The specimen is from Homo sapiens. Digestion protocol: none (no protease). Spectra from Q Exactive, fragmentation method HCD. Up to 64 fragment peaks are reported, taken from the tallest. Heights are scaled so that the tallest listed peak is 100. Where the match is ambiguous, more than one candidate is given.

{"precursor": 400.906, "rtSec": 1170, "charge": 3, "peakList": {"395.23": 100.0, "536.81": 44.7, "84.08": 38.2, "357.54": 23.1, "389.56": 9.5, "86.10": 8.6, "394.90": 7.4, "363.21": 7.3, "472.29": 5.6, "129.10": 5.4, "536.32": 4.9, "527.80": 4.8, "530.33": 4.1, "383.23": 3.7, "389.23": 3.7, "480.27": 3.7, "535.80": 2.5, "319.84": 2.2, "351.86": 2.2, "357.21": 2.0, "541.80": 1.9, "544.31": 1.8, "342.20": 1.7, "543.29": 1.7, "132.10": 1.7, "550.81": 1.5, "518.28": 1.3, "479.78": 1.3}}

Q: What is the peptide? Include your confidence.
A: KEREKERIL
How sure: 0.99

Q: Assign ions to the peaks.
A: 84.08 is imm(K-NH3), 86.10 is imm(L/I), 132.10 is y1, 394.90 is prec-H2O³⁺, 395.23 is prec-NH3³⁺, 472.29 is y7²⁺, 527.80 is y8-H2O²⁺, 530.33 is y4, 536.81 is y8²⁺, 543.29 is b4

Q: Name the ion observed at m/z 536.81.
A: m/z: 536.81 | Ion: y8²⁺ | Description: the last 8 residues (EREKERIL), charge 2+

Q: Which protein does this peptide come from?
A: Eukaryotic translation initiation factor 3 subunit A (EIF3A, Q14152), residues 617 to 625.